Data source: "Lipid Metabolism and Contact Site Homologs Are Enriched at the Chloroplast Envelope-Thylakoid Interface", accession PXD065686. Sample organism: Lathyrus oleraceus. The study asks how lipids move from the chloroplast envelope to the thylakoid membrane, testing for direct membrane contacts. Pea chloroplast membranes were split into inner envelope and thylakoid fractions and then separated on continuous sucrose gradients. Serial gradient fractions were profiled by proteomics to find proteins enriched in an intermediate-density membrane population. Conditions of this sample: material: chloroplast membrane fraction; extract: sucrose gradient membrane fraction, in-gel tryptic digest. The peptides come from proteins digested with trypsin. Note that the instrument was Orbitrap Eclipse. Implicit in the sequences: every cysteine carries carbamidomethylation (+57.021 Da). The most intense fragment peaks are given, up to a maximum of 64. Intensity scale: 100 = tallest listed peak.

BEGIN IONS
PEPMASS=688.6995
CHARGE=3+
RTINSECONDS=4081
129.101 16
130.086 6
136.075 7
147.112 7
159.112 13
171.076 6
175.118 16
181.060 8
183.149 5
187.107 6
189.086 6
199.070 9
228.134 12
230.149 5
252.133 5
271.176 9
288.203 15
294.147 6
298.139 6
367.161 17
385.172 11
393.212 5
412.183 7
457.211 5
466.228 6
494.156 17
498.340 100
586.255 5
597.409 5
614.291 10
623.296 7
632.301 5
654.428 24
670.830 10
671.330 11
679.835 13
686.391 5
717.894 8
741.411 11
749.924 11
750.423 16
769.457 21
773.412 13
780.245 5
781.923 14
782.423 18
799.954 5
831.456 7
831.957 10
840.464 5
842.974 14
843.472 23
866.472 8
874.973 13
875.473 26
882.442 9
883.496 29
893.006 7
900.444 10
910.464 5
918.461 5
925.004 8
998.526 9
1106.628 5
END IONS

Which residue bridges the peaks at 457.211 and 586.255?
Gap: 129.044 | Match: glutamate (E) | Residue mass: 129.043

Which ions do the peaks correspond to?
* 147.112 = y1 +K
* 294.147 = y2 +M(ox)
* 457.211 = y3 +Y
* 586.255 = y4 +E
* 717.894 = y11 2+
* 781.923 = y12 2+ +Q
* 831.456 = y13 2+ +V
* 874.973 = y14 2+ +S
* 129.101 = y1-H2O
* 130.086 = y1-NH3
* 230.149 = y2-CH4SO
* 393.212 = y3-CH4SO
* 749.924 = y12-CH4SO 2+
* 773.412 = y12-NH3 2+
* 842.974 = y14-CH4SO 2+
* 199.070 = b2-H2O
* 298.139 = b3-H2O
* 385.172 = b4-H2O
* 189.086 = a2
* 136.075 = immonium Y
* 750.423 = y12-CH4SO 2+ isotope
* 782.423 = y12 2+ isotope
* 831.957 = y13 2+ isotope
* 843.472 = y14-CH4SO 2+ isotope
* 875.473 = y14 2+ isotope

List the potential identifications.
ESVSVQQLQRPLIEYM(ox)K
How sure: almost certain, 99%
Could also be: none

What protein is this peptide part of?
Uncharacterized protein (KIW84_062968, A0A9D4W8E9, Pisum sativum), residues 36 to 52.

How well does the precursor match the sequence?
Theoretical m/z = 688.6980, thus error = +2.2 ppm.